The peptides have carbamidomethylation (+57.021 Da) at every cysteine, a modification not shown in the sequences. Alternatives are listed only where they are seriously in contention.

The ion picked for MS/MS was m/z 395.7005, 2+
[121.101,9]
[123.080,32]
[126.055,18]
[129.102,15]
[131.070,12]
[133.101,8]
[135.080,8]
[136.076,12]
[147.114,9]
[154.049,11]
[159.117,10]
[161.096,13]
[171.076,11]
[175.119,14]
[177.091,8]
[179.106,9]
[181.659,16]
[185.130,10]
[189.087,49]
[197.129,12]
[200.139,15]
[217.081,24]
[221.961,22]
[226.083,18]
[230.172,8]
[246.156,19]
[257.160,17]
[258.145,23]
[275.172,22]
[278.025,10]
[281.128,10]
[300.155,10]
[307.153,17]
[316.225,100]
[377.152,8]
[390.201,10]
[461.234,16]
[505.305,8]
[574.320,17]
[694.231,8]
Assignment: SELADQK 0.99
PTMs: none
Theoretical neutral mass: 789.3868 Da
Mass error: -0.5 ppm
Share of listed intensity explained: 32%
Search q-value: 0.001
Species: Mycobacterium tuberculosis
Matched peaks: 129.10 y1-H2O | 147.11 y1 | 189.09 a2 | 217.08 b2 | 257.16 y2-H2O | 258.15 y2-NH3 | 275.17 y2 | 300.16 internal-LAD | 390.20 y3 | 461.23 y4 | 574.32 y5

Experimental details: The analysed material came from Mycobacterium tuberculosis H37Rv. The proteins underwent trypsin digestion. Analysis was carried out on Orbitrap Eclipse.